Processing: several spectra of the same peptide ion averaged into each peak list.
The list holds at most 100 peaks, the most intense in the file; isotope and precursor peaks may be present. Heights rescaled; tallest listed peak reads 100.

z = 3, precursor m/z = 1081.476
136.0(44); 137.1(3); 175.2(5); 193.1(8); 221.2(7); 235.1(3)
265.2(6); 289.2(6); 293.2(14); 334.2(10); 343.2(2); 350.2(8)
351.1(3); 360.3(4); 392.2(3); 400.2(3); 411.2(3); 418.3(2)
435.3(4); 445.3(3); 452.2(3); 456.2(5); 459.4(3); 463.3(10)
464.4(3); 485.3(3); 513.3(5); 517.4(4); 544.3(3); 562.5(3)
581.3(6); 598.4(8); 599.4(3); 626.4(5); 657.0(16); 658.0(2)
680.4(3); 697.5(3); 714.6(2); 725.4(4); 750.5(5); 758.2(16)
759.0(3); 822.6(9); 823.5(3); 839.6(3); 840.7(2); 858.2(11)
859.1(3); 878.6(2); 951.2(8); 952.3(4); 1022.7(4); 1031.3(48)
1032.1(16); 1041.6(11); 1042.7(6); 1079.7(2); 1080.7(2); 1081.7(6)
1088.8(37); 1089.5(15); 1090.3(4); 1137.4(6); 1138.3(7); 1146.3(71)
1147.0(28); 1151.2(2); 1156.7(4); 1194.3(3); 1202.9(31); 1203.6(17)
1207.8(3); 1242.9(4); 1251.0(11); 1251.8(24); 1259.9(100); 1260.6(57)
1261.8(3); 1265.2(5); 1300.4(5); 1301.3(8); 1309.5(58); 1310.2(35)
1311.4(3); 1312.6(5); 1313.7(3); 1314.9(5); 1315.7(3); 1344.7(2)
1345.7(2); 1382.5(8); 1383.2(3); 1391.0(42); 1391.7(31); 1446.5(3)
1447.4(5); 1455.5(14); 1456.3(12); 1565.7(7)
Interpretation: LGYEYVNIDDC[Carbamidomethyl]WAESDRDYQGSFVANR (99%)
Elemental formula: C141H200N38O49S | Theoretical neutral mass: 3241.4047 Da | Matched intensity: 58%
Labelled peaks: 1259.9 y21^2+; 1146.3 y19^2+; 1309.5 y22^2+; 1031.3 y17^2+; 136.0 immonium Y; 1391.0 y23^2+; 1088.8 y18^2+; 1310.2 b22-H2O^2+; 1202.9 y20^2+; 758.2 y13^2+; 657.0 y11^2+; 1455.5 y24^2+; 858.2 y15^2+; 1251.0 y21-H2O^2+ or y21-NH3^2+; 1041.6 y9; 463.3 b4; 334.2 b3; 822.6 y14^2+; 1042.7 y9 isotope; 289.2 y2; 626.4 b5; 175.2 y1; 1312.6 y11; 750.5 y7; 360.3 y3; 725.4 b6; 1156.7 y10; 445.3 b4-H2O; 1313.7 y11 isotope; 464.4 b4 isotope; 459.4 y4; 343.2 y3-NH3; 878.6 y8

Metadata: Sample origin: Zea mays. Method used for fragmentation: HCD. Expect fragment mass errors of up to 0.5 m/z.